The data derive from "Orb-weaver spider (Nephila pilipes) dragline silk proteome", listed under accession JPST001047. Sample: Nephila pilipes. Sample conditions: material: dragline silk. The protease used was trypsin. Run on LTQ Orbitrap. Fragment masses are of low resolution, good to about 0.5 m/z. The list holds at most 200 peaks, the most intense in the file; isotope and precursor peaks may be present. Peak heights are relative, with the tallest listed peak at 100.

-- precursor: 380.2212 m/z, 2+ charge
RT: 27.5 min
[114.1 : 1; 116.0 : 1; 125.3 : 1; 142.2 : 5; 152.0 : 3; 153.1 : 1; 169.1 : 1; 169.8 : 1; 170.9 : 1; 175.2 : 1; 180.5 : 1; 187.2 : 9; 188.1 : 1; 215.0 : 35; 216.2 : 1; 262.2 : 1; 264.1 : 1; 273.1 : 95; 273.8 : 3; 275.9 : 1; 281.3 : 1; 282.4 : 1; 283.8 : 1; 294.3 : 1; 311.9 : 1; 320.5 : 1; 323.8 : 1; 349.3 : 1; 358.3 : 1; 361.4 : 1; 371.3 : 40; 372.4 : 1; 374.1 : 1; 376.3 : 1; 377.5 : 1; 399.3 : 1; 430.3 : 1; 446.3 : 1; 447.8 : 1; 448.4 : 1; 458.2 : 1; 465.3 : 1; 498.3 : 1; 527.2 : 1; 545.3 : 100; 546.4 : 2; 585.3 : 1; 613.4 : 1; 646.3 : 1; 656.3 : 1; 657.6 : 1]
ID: LTPSVSR
Estimated confidence: 45%
Competing matches: ITPSVSR (45%)
I/L variants: identical fragment masses.
Measured neutral mass: 758.428 Da
Marked peaks (first sequence):
* 545.3 = y5
* 273.1 = y5^2
* 215.0 = b2 +LT
* 187.2 = a2
* 371.3 = parent-H2O^2
* 546.4 = y5 M+1